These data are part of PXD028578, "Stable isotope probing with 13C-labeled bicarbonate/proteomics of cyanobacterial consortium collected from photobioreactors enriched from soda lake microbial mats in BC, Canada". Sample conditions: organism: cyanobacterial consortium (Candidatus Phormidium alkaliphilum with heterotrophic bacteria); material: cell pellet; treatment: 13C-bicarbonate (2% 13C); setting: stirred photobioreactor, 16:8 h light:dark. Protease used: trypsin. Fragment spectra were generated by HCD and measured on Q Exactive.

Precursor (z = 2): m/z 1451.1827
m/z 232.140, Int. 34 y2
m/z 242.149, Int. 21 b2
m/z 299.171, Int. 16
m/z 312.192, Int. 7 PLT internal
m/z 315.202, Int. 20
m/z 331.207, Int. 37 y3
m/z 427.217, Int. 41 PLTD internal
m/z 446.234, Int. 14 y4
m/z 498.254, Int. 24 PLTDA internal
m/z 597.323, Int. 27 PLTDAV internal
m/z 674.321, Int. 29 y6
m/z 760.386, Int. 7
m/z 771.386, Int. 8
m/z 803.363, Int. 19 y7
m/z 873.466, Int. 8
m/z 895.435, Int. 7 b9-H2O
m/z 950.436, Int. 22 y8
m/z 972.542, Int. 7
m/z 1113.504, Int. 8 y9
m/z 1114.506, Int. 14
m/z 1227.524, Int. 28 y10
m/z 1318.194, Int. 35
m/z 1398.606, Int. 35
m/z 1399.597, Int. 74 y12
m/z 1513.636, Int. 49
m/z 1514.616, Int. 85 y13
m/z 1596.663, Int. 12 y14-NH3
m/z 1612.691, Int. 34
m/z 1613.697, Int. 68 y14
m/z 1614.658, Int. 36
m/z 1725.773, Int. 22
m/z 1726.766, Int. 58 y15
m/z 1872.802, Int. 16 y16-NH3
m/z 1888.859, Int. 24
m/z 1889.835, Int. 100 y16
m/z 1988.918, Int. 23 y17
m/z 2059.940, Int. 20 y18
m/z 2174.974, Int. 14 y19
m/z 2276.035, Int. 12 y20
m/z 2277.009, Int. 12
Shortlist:
1. LQSSPLTDAVYLVDGN(+0.98)NYFENNDVGR (fairly confident)
2. LQSSPLTDAVYLVDGNN(+0.98)YFENNDVGR (doubtful)
The doubt is over which residue is modified.
Formula: C126H189N33O46
Error: +1.5 ppm
Intensity explained: 71%
Bonds covered: 18 of 25
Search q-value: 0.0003